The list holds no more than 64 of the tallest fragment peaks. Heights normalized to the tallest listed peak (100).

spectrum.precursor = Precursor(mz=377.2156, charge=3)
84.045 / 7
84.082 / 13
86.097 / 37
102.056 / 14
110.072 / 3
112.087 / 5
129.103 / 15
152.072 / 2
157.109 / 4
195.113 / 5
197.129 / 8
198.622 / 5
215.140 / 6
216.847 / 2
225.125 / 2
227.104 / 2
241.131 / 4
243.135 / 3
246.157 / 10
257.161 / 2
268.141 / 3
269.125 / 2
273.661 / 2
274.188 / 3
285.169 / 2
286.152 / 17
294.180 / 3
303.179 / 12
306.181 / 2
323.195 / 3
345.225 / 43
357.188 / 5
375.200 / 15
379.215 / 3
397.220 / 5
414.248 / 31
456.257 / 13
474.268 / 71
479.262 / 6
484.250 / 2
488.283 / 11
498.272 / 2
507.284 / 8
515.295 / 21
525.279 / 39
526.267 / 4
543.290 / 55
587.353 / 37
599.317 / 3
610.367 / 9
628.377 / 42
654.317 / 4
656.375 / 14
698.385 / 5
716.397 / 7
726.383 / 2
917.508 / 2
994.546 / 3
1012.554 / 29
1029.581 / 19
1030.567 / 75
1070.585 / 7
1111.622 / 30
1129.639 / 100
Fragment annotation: 274.188 = y2; 345.225 = y3; 474.268 = y4; 587.353 = y5; 294.180 = y5^2; 716.397 = y6; 286.152 = b2; 414.248 = b3; 543.290 = b4; 656.375 = b5; 1012.554 = b8; 257.161 = y2-NH3; 456.257 = y4-H2O; 698.385 = y6-H2O; 268.141 = b2-H2O; 269.125 = b2-NH3; 397.220 = b3-NH3; 198.622 = b3-H2O^2; 525.279 = b4-H2O; 526.267 = b4-NH3; 994.546 = b8-H2O; 498.272 = b8-NH3^2; 515.295 = a4; 628.377 = a5; 1129.639 = parent; 215.140 = int(EL-CO); 225.125 = int(EL-H2O); 243.135 = int(EL); 357.188 = int(EAR); 84.045 = imm E-H2O; 84.082 = imm K-NH3; 86.097 = imm L/I; 102.056 = imm E; 112.087 = imm R-NH3
Candidate sequences: {"REKELEARV": "almost certain"}
Modified residues: none
Theoretical neutral mass: 1128.6251 Da
Precursor mass error: -0.1 ppm
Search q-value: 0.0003
Protein's organism: Homo sapiens
Observed mass: 1128.625 Da
Order not shown by the fragments: R1-E2

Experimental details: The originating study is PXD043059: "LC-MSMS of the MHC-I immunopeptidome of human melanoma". The biological source of the sample is Homo sapiens. Experimental condition: extract: MHC class I immunoprecipitated peptides. Data were acquired on peptides that had not been treated with a protease. The mass spectrometer was orbitrap.